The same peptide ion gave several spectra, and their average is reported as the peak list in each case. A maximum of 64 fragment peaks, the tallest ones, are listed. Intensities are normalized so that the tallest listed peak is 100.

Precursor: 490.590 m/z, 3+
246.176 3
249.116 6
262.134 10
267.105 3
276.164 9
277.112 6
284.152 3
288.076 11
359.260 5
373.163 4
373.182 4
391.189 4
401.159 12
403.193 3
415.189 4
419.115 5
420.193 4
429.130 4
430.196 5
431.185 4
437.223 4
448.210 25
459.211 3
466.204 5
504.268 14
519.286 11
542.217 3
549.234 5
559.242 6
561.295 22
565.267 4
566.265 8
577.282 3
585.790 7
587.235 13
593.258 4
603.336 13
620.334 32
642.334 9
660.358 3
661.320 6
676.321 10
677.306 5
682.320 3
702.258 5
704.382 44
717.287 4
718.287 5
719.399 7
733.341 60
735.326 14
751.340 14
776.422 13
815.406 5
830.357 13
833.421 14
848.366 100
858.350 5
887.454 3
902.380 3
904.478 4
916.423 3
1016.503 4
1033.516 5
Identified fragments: 246.176: y2 | 359.260: y3 | 519.286: y4 | 620.334: y5 | 719.399: y6 | 776.422: y7 | 904.478: y8 | 1033.516: y9 | 585.790: y10++ | 642.334: y11++ | 437.223: b3 | 566.265: b4 | 751.340: b6 | 887.454: y8-NH3 | 1016.503: y9-NH3 | 577.282: y10-NH3++ | 373.182: int C[+57.0215]IV
What it could be: {"WIHEQGVTC[+57.0215]IVK": "high"}
Intensity explained: 21%
Order not fixed by the main ion series: V11-K12

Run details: The sample analysed here came from Zea mays. Fragmentation method: CID.